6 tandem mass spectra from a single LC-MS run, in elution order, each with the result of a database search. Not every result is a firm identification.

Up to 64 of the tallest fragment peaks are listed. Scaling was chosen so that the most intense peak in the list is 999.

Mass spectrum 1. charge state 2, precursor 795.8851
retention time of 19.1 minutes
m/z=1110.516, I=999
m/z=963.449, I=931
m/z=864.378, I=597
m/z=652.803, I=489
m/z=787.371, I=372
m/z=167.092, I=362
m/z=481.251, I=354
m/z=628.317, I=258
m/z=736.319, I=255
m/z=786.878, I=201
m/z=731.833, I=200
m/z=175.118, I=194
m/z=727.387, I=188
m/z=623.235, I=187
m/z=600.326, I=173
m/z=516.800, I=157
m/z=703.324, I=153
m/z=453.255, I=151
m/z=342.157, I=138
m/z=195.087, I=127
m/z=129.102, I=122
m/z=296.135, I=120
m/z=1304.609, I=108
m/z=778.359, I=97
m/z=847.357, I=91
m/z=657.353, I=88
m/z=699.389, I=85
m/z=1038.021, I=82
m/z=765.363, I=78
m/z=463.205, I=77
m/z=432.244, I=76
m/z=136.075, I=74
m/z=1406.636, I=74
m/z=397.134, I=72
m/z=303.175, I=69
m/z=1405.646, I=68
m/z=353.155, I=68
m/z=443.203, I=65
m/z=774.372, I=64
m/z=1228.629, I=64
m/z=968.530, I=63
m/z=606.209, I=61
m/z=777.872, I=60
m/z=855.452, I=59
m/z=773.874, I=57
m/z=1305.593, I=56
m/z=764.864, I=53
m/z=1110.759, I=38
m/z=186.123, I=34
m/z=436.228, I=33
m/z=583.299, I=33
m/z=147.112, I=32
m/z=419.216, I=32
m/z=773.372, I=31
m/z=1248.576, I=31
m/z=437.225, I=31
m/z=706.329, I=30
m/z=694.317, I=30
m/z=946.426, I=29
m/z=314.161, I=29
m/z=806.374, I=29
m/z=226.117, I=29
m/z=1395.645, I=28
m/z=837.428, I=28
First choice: KGTH(+57.02)FVQLC(+57.02)C(+57.02)QR (75%) or something unlisted (25%)
What each peak is:
m/z=1110.516, I=999 (y8)
m/z=963.449, I=931 (y7)
m/z=864.378, I=597 (y6)
m/z=652.803, I=489 (y9²⁺)
m/z=787.371, I=372 (precursor-NH3²⁺)
m/z=167.092, I=362 (unassigned)
m/z=481.251, I=354 (b4)
m/z=628.317, I=258 (b5)
m/z=736.319, I=255 (y5)
m/z=786.878, I=201 (precursor-H2O²⁺)
m/z=731.833, I=200 (y11²⁺)
m/z=175.118, I=194 (y1)
m/z=727.387, I=188 (b6)
m/z=623.235, I=187 (y4)
m/z=600.326, I=173 (a5)
m/z=516.800, I=157 (unassigned)
m/z=703.324, I=153 (y10²⁺)
m/z=453.255, I=151 (a4)
m/z=342.157, I=138 (internal H(+57.02)F)
m/z=195.087, I=127 (unassigned)
m/z=129.102, I=122 (unassigned)
m/z=296.135, I=120 (internal TH(+57.02))
m/z=1304.609, I=108 (y9)
m/z=778.359, I=97 (unassigned)
m/z=847.357, I=91 (y6-NH3)
m/z=657.353, I=88 (unassigned)
m/z=699.389, I=85 (a6)
m/z=1038.021, I=82 (unassigned)
m/z=765.363, I=78 (unassigned)
m/z=463.205, I=77 (y3)
m/z=432.244, I=76 (unassigned)
m/z=136.075, I=74 (unassigned)
m/z=1406.636, I=74 (unassigned)
m/z=397.134, I=72 (unassigned)
m/z=303.175, I=69 (y2)
m/z=1405.646, I=68 (y10)
m/z=353.155, I=68 (internal GTH(+57.02))
m/z=443.203, I=65 (internal TH(+57.02)F)
m/z=774.372, I=64 (unassigned)
m/z=1228.629, I=64 (unassigned)
m/z=968.530, I=63 (b8)
m/z=606.209, I=61 (y4-NH3)
m/z=777.872, I=60 (unassigned)
m/z=855.452, I=59 (b7)
m/z=773.874, I=57 (unassigned)
m/z=1305.593, I=56 (unassigned)
m/z=764.864, I=53 (unassigned)
m/z=1110.759, I=38 (unassigned)
m/z=186.123, I=34 (b2)
m/z=436.228, I=33 (unassigned)
m/z=583.299, I=33 (unassigned)
m/z=147.112, I=32 (unassigned)
m/z=419.216, I=32 (b7-H2O²⁺)
m/z=773.372, I=31 (unassigned)
m/z=1248.576, I=31 (unassigned)
m/z=437.225, I=31 (unassigned)
m/z=706.329, I=30 (unassigned)
m/z=694.317, I=30 (y10-H2O²⁺)
m/z=946.426, I=29 (y7-NH3)
m/z=314.161, I=29 (internal H(+57.02)F-CO)
m/z=806.374, I=29 (unassigned)
m/z=226.117, I=29 (unassigned)
m/z=1395.645, I=28 (unassigned)
m/z=837.428, I=28 (b7-H2O)

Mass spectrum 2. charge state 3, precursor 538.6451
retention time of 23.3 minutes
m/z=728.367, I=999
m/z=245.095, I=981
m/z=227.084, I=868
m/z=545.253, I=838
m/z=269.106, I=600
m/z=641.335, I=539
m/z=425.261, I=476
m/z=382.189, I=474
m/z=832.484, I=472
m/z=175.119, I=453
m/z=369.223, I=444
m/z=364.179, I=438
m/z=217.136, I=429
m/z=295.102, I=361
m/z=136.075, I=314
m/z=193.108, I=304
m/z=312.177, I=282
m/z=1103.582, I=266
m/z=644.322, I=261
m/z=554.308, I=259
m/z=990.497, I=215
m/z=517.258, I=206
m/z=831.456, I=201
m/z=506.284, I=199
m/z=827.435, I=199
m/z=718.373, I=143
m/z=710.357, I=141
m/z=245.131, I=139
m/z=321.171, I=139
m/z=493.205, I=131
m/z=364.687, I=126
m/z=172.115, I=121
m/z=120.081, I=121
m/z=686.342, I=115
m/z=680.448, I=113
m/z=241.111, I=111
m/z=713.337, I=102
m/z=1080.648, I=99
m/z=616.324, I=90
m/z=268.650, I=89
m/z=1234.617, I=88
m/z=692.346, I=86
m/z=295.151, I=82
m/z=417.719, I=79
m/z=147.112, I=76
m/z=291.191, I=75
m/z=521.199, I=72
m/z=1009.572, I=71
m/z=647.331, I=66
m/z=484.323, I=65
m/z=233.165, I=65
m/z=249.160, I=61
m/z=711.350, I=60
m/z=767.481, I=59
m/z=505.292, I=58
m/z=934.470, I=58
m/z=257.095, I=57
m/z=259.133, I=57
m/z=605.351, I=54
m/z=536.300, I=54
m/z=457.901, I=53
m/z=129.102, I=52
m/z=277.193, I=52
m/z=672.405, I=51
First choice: SVR(+28.03)LPVSQNVHPPR (35%) or something unlisted (65%)
What each peak is:
m/z=728.367, I=999 (unassigned)
m/z=245.095, I=981 (unassigned)
m/z=227.084, I=868 (unassigned)
m/z=545.253, I=838 (unassigned)
m/z=269.106, I=600 (unassigned)
m/z=641.335, I=539 (unassigned)
m/z=425.261, I=476 (unassigned)
m/z=382.189, I=474 (unassigned)
m/z=832.484, I=472 (unassigned)
m/z=175.119, I=453 (y1)
m/z=369.223, I=444 (y3)
m/z=364.179, I=438 (unassigned)
m/z=217.136, I=429 (unassigned)
m/z=295.102, I=361 (unassigned)
m/z=136.075, I=314 (unassigned)
m/z=193.108, I=304 (unassigned)
m/z=312.177, I=282 (unassigned)
m/z=1103.582, I=266 (unassigned)
m/z=644.322, I=261 (unassigned)
m/z=554.308, I=259 (unassigned)
m/z=990.497, I=215 (unassigned)
m/z=517.258, I=206 (unassigned)
m/z=831.456, I=201 (unassigned)
m/z=506.284, I=199 (y4)
m/z=827.435, I=199 (unassigned)
m/z=718.373, I=143 (unassigned)
m/z=710.357, I=141 (unassigned)
m/z=245.131, I=139 (y4-NH3²⁺)
m/z=321.171, I=139 (unassigned)
m/z=493.205, I=131 (unassigned)
m/z=364.687, I=126 (unassigned)
m/z=172.115, I=121 (unassigned)
m/z=120.081, I=121 (unassigned)
m/z=686.342, I=115 (unassigned)
m/z=680.448, I=113 (b6)
m/z=241.111, I=111 (unassigned)
m/z=713.337, I=102 (unassigned)
m/z=1080.648, I=99 (unassigned)
m/z=616.324, I=90 (unassigned)
m/z=268.650, I=89 (unassigned)
m/z=1234.617, I=88 (unassigned)
m/z=692.346, I=86 (unassigned)
m/z=295.151, I=82 (unassigned)
m/z=417.719, I=79 (unassigned)
m/z=147.112, I=76 (unassigned)
m/z=291.191, I=75 (b5²⁺)
m/z=521.199, I=72 (unassigned)
m/z=1009.572, I=71 (b9)
m/z=647.331, I=66 (unassigned)
m/z=484.323, I=65 (b4)
m/z=233.165, I=65 (unassigned)
m/z=249.160, I=61 (unassigned)
m/z=711.350, I=60 (unassigned)
m/z=767.481, I=59 (b7)
m/z=505.292, I=58 (b9²⁺)
m/z=934.470, I=58 (unassigned)
m/z=257.095, I=57 (unassigned)
m/z=259.133, I=57 (unassigned)
m/z=605.351, I=54 (y5)
m/z=536.300, I=54 (unassigned)
m/z=457.901, I=53 (unassigned)
m/z=129.102, I=52 (unassigned)
m/z=277.193, I=52 (unassigned)
m/z=672.405, I=51 (unassigned)

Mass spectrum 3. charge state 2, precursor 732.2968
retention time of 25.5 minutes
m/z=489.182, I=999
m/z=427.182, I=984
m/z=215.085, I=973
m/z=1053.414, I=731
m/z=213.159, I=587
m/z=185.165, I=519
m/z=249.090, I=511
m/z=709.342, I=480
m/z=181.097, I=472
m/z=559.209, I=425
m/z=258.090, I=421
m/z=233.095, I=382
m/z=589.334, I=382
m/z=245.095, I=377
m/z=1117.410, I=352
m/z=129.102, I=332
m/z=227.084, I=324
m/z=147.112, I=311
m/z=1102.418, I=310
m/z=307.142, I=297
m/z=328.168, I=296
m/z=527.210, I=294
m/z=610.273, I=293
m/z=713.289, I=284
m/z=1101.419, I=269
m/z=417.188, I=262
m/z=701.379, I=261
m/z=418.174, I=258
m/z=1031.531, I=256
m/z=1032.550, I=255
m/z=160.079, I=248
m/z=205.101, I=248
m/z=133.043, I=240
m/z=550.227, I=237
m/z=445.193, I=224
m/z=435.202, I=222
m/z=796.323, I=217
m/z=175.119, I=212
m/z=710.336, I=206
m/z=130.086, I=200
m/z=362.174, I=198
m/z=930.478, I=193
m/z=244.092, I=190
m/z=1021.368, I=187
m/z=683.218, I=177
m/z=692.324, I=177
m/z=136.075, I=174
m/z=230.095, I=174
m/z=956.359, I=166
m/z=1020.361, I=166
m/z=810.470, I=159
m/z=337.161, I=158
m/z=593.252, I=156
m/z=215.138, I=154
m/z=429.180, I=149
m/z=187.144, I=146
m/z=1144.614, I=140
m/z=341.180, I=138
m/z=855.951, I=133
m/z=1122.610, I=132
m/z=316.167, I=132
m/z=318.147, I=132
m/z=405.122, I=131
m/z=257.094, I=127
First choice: MTLPC(+57.02)M(+15.99)YDQC(+57.02)K picked at isotope +1 (99%)
PTMs: carbamidomethylation on C5, oxidation on M6 and carbamidomethylation on C10
Residues the ladder does not order: M1-T2, C5-M6
What each peak is:
m/z=489.182, I=999 (unassigned)
m/z=427.182, I=984 (unassigned)
m/z=215.085, I=973 (b2-H2O)
m/z=1053.414, I=731 (y8-CH4SO)
m/z=213.159, I=587 (unassigned)
m/z=185.165, I=519 (unassigned)
m/z=249.090, I=511 (unassigned)
m/z=709.342, I=480 (unassigned)
m/z=181.097, I=472 (unassigned)
m/z=559.209, I=425 (y8²⁺)
m/z=258.090, I=421 (unassigned)
m/z=233.095, I=382 (b2)
m/z=589.334, I=382 (unassigned)
m/z=245.095, I=377 (unassigned)
m/z=1117.410, I=352 (y8)
m/z=129.102, I=332 (y1-H2O)
m/z=227.084, I=324 (unassigned)
m/z=147.112, I=311 (y1)
m/z=1102.418, I=310 (unassigned)
m/z=307.142, I=297 (y2)
m/z=328.168, I=296 (b3-H2O)
m/z=527.210, I=294 (y8-CH4SO²⁺)
m/z=610.273, I=293 (unassigned)
m/z=713.289, I=284 (y5)
m/z=1101.419, I=269 (unassigned)
m/z=417.188, I=262 (y3-H2O)
m/z=701.379, I=261 (unassigned)
m/z=418.174, I=258 (y3-NH3)
m/z=1031.531, I=256 (unassigned)
m/z=1032.550, I=255 (unassigned)
m/z=160.079, I=248 (unassigned)
m/z=205.101, I=248 (a2)
m/z=133.043, I=240 (imm(C(cam)))
m/z=550.227, I=237 (y4)
m/z=445.193, I=224 (unassigned)
m/z=435.202, I=222 (y3)
m/z=796.323, I=217 (y6-CH4SO)
m/z=175.119, I=212 (unassigned)
m/z=710.336, I=206 (unassigned)
m/z=130.086, I=200 (y1-NH3)
m/z=362.174, I=198 (unassigned)
m/z=930.478, I=193 (unassigned)
m/z=244.092, I=190 (unassigned)
m/z=1021.368, I=187 (y7 13C)
m/z=683.218, I=177 (internal PC(+57.02)M(+15.99)YD)
m/z=692.324, I=177 (unassigned)
m/z=136.075, I=174 (imm(Y))
m/z=230.095, I=174 (unassigned)
m/z=956.359, I=166 (y7-CH4SO)
m/z=1020.361, I=166 (y7)
m/z=810.470, I=159 (unassigned)
m/z=337.161, I=158 (unassigned)
m/z=593.252, I=156 (unassigned)
m/z=215.138, I=154 (unassigned)
m/z=429.180, I=149 (unassigned)
m/z=187.144, I=146 (unassigned)
m/z=1144.614, I=140 (unassigned)
m/z=341.180, I=138 (unassigned)
m/z=855.951, I=133 (unassigned)
m/z=1122.610, I=132 (unassigned)
m/z=316.167, I=132 (unassigned)
m/z=318.147, I=132 (unassigned)
m/z=405.122, I=131 (internal PC(+57.02)M(+15.99))
m/z=257.094, I=127 (unassigned)

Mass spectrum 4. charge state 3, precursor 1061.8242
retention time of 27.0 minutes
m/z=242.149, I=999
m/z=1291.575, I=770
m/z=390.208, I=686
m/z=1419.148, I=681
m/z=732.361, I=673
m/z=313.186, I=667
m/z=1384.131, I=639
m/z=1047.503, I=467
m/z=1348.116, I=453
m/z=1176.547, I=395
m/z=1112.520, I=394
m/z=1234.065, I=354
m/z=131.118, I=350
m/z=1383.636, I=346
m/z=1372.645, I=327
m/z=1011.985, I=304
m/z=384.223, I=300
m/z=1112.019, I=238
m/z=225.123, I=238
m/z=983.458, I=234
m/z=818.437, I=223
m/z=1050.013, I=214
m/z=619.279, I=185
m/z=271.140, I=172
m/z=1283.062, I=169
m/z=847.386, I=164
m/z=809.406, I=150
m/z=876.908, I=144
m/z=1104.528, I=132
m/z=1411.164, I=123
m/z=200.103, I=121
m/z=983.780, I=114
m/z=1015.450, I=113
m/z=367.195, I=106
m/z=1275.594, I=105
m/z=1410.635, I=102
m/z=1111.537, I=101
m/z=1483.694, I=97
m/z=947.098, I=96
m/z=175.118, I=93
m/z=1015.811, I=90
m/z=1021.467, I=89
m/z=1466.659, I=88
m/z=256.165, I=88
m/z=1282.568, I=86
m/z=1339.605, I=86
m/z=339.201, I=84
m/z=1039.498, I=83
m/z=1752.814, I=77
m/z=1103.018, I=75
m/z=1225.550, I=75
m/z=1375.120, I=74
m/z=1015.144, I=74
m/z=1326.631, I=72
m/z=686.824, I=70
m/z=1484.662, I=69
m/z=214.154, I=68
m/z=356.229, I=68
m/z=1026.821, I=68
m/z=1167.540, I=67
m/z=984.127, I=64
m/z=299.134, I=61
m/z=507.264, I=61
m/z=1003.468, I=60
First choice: LQAALDDEEAGGRPAM(+57.02)EPGNGSLDLGGDSAGR (10%) or LQAALDDEE(+57.02)AGGRPAMEPGNGSLDLGGDSAGR (5%) or LQAALDDE(+57.02)EAGGRPAMEPGNGSLDLGGDSAGR (5%) or LQAALDD(+57.02)EEAGGRPAMEPGNGSLDLGGDSAGR (5%) or something unlisted (75%)
Localization is not certain.
What each peak is for the first candidate:
m/z=242.149, I=999 (b2)
m/z=1291.575, I=770 (unassigned)
m/z=390.208, I=686 (y4)
m/z=1419.148, I=681 (unassigned)
m/z=732.361, I=673 (y8)
m/z=313.186, I=667 (b3)
m/z=1384.131, I=639 (unassigned)
m/z=1047.503, I=467 (y11)
m/z=1348.116, I=453 (unassigned)
m/z=1176.547, I=395 (unassigned)
m/z=1112.520, I=394 (unassigned)
m/z=1234.065, I=354 (unassigned)
m/z=131.118, I=350 (unassigned)
m/z=1383.636, I=346 (unassigned)
m/z=1372.645, I=327 (y15)
m/z=1011.985, I=304 (unassigned)
m/z=384.223, I=300 (b4)
m/z=1112.019, I=238 (unassigned)
m/z=225.123, I=238 (b2-NH3)
m/z=983.458, I=234 (b19²⁺)
m/z=818.437, I=223 (unassigned)
m/z=1050.013, I=214 (unassigned)
m/z=619.279, I=185 (y7)
m/z=271.140, I=172 (internal QAA)
m/z=1283.062, I=169 (unassigned)
m/z=847.386, I=164 (y9)
m/z=809.406, I=150 (unassigned)
m/z=876.908, I=144 (unassigned)
m/z=1104.528, I=132 (y12)
m/z=1411.164, I=123 (unassigned)
m/z=200.103, I=121 (internal QA)
m/z=983.780, I=114 (unassigned)
m/z=1015.450, I=113 (unassigned)
m/z=367.195, I=106 (b4-NH3)
m/z=1275.594, I=105 (y14)
m/z=1410.635, I=102 (unassigned)
m/z=1111.537, I=101 (unassigned)
m/z=1483.694, I=97 (unassigned)
m/z=947.098, I=96 (unassigned)
m/z=175.118, I=93 (y1)
m/z=1015.811, I=90 (unassigned)
m/z=1021.467, I=89 (unassigned)
m/z=1466.659, I=88 (unassigned)
m/z=256.165, I=88 (internal AAL)
m/z=1282.568, I=86 (unassigned)
m/z=1339.605, I=86 (unassigned)
m/z=339.201, I=84 (unassigned)
m/z=1039.498, I=83 (unassigned)
m/z=1752.814, I=77 (unassigned)
m/z=1103.018, I=75 (unassigned)
m/z=1225.550, I=75 (unassigned)
m/z=1375.120, I=74 (unassigned)
m/z=1015.144, I=74 (unassigned)
m/z=1326.631, I=72 (b13)
m/z=686.824, I=70 (y15²⁺)
m/z=1484.662, I=69 (y16-NH3)
m/z=214.154, I=68 (a2)
m/z=356.229, I=68 (a4)
m/z=1026.821, I=68 (unassigned)
m/z=1167.540, I=67 (unassigned)
m/z=984.127, I=64 (unassigned)
m/z=299.134, I=61 (unassigned)
m/z=507.264, I=61 (unassigned)
m/z=1003.468, I=60 (unassigned)

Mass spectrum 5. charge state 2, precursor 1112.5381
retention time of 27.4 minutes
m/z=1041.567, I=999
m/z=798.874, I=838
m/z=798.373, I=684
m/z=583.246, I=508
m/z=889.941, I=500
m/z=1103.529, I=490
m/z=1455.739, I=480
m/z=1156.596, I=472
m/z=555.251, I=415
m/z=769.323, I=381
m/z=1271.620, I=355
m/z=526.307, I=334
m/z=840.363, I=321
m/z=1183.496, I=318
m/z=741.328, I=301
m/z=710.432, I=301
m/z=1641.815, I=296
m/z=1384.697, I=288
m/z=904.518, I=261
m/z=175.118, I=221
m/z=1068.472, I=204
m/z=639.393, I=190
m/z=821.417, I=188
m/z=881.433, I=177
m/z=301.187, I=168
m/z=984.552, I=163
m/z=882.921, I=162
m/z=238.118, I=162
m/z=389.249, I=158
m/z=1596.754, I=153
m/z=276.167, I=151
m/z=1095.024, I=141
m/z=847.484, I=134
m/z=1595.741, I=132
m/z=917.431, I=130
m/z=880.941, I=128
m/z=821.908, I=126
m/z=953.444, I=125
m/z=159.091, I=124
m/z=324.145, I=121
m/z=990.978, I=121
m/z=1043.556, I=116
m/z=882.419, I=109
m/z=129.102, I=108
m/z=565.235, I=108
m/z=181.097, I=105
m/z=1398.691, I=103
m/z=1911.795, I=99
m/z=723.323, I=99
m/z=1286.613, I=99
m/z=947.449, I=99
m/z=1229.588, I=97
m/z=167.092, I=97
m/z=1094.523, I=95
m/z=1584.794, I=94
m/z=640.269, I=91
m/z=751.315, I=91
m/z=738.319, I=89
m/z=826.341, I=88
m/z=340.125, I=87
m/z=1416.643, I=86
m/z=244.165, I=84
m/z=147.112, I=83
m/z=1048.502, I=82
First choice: SGVSDHWALDDH(+57.02)HALHLTR (55%) or SGVSDHWALDDHH(+57.02)ALHLTR (20%) or something unlisted (25%)
Localization is not certain.
What each peak is for the first candidate:
m/z=1041.567, I=999 (y8)
m/z=798.874, I=838 (unassigned)
m/z=798.373, I=684 (unassigned)
m/z=583.246, I=508 (b6)
m/z=889.941, I=500 (y14²⁺)
m/z=1103.529, I=490 (precursor-H2O²⁺)
m/z=1455.739, I=480 (y12)
m/z=1156.596, I=472 (y9)
m/z=555.251, I=415 (a6)
m/z=769.323, I=381 (b7)
m/z=1271.620, I=355 (y10)
m/z=526.307, I=334 (y4)
m/z=840.363, I=321 (b8)
m/z=1183.496, I=318 (b11)
m/z=741.328, I=301 (a7)
m/z=710.432, I=301 (y6)
m/z=1641.815, I=296 (y13)
m/z=1384.697, I=288 (y11)
m/z=904.518, I=261 (unassigned)
m/z=175.118, I=221 (y1)
m/z=1068.472, I=204 (b10)
m/z=639.393, I=190 (y5)
m/z=821.417, I=188 (y13²⁺)
m/z=881.433, I=177 (y14-NH3²⁺)
m/z=301.187, I=168 (unassigned)
m/z=984.552, I=163 (unassigned)
m/z=882.921, I=162 (unassigned)
m/z=238.118, I=162 (unassigned)
m/z=389.249, I=158 (y3)
m/z=1596.754, I=153 (unassigned)
m/z=276.167, I=151 (y2)
m/z=1095.024, I=141 (unassigned)
m/z=847.484, I=134 (y7)
m/z=1595.741, I=132 (unassigned)
m/z=917.431, I=130 (unassigned)
m/z=880.941, I=128 (y14-H2O²⁺)
m/z=821.908, I=126 (unassigned)
m/z=953.444, I=125 (b9)
m/z=159.091, I=124 (imm(W))
m/z=324.145, I=121 (internal HW)
m/z=990.978, I=121 (y16²⁺)
m/z=1043.556, I=116 (unassigned)
m/z=882.419, I=109 (unassigned)
m/z=129.102, I=108 (unassigned)
m/z=565.235, I=108 (b6-H2O)
m/z=181.097, I=105 (unassigned)
m/z=1398.691, I=103 (unassigned)
m/z=1911.795, I=99 (unassigned)
m/z=723.323, I=99 (unassigned)
m/z=1286.613, I=99 (unassigned)
m/z=947.449, I=99 (y15²⁺)
m/z=1229.588, I=97 (unassigned)
m/z=167.092, I=97 (unassigned)
m/z=1094.523, I=95 (unassigned)
m/z=1584.794, I=94 (unassigned)
m/z=640.269, I=91 (unassigned)
m/z=751.315, I=91 (b7-H2O)
m/z=738.319, I=89 (unassigned)
m/z=826.341, I=88 (unassigned)
m/z=340.125, I=87 (internal SDH)
m/z=1416.643, I=86 (unassigned)
m/z=244.165, I=84 (unassigned)
m/z=147.112, I=83 (unassigned)
m/z=1048.502, I=82 (unassigned)

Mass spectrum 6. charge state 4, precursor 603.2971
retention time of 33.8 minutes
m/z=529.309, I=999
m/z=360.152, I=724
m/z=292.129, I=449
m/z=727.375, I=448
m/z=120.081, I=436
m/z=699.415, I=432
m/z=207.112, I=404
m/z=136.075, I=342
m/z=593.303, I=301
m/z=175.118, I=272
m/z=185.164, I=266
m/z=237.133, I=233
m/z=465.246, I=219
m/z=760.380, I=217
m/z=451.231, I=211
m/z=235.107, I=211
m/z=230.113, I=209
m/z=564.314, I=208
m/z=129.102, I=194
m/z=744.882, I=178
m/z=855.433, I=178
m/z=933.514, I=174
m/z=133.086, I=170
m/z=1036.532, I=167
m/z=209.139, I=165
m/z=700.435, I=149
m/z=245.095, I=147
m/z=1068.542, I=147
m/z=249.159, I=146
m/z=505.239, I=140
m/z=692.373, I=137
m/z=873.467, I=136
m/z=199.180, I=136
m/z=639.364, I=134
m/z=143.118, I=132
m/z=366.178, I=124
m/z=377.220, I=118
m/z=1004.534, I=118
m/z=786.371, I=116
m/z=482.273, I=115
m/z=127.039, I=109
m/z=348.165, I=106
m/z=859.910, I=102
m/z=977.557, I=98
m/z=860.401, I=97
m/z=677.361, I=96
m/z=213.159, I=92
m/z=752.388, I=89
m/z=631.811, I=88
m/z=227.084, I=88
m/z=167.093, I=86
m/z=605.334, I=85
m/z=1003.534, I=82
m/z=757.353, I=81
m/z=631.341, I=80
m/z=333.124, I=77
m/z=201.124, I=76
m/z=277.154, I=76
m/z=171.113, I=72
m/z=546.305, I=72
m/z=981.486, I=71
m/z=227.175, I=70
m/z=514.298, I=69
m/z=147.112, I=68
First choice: HVEVQVFGDHH(+57.02)GNAVYLFER (60%) or HVEVQVFGDH(+57.02)HGNAVYLFER (10%) or something unlisted (30%)
Localization is not certain.
What each peak is for the first candidate:
m/z=529.309, I=999 (unassigned)
m/z=360.152, I=724 (unassigned)
m/z=292.129, I=449 (unassigned)
m/z=727.375, I=448 (y5)
m/z=120.081, I=436 (imm(F))
m/z=699.415, I=432 (unassigned)
m/z=207.112, I=404 (unassigned)
m/z=136.075, I=342 (imm(Y))
m/z=593.303, I=301 (b5)
m/z=175.118, I=272 (y1)
m/z=185.164, I=266 (unassigned)
m/z=237.133, I=233 (b2)
m/z=465.246, I=219 (b4)
m/z=760.380, I=217 (unassigned)
m/z=451.231, I=211 (y3)
m/z=235.107, I=211 (unassigned)
m/z=230.113, I=209 (unassigned)
m/z=564.314, I=208 (y4)
m/z=129.102, I=194 (unassigned)
m/z=744.882, I=178 (unassigned)
m/z=855.433, I=178 (unassigned)
m/z=933.514, I=174 (unassigned)
m/z=133.086, I=170 (unassigned)
m/z=1036.532, I=167 (unassigned)
m/z=209.139, I=165 (a2)
m/z=700.435, I=149 (unassigned)
m/z=245.095, I=147 (unassigned)
m/z=1068.542, I=147 (y9)
m/z=249.159, I=146 (unassigned)
m/z=505.239, I=140 (b13³⁺)
m/z=692.373, I=137 (b6)
m/z=873.467, I=136 (unassigned)
m/z=199.180, I=136 (unassigned)
m/z=639.364, I=134 (unassigned)
m/z=143.118, I=132 (unassigned)
m/z=366.178, I=124 (b3)
m/z=377.220, I=118 (unassigned)
m/z=1004.534, I=118 (unassigned)
m/z=786.371, I=116 (y13²⁺)
m/z=482.273, I=115 (unassigned)
m/z=127.039, I=109 (unassigned)
m/z=348.165, I=106 (b3-H2O)
m/z=859.910, I=102 (y14²⁺)
m/z=977.557, I=98 (unassigned)
m/z=860.401, I=97 (unassigned)
m/z=677.361, I=96 (unassigned)
m/z=213.159, I=92 (unassigned)
m/z=752.388, I=89 (unassigned)
m/z=631.811, I=88 (y10²⁺)
m/z=227.084, I=88 (unassigned)
m/z=167.093, I=86 (unassigned)
m/z=605.334, I=85 (unassigned)
m/z=1003.534, I=82 (unassigned)
m/z=757.353, I=81 (b13²⁺)
m/z=631.341, I=80 (unassigned)
m/z=333.124, I=77 (unassigned)
m/z=201.124, I=76 (unassigned)
m/z=277.154, I=76 (unassigned)
m/z=171.113, I=72 (unassigned)
m/z=546.305, I=72 (y4-H2O)
m/z=981.486, I=71 (unassigned)
m/z=227.175, I=70 (unassigned)
m/z=514.298, I=69 (unassigned)
m/z=147.112, I=68 (unassigned)

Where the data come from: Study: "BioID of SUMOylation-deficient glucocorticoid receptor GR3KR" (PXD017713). Material from Homo sapiens was analysed. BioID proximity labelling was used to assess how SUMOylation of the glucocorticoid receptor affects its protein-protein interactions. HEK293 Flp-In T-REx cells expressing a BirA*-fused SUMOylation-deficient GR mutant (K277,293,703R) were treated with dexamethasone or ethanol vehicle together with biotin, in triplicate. The sample: strain: Flp-In 293 T-REx; material: cells; genotype: BirA*-GR3KR SUMOylation-deficient glucocorticoid receptor (K277,293,703R), tetracycline-inducible; treatment: dexamethasone; time: 6 h; extract: Strep-Tactin biotin pull-down. Enzyme used for proteolysis: trypsin. The measurements used LTQ Orbitrap Elite as the mass spectrometer and HCD for fragmentation.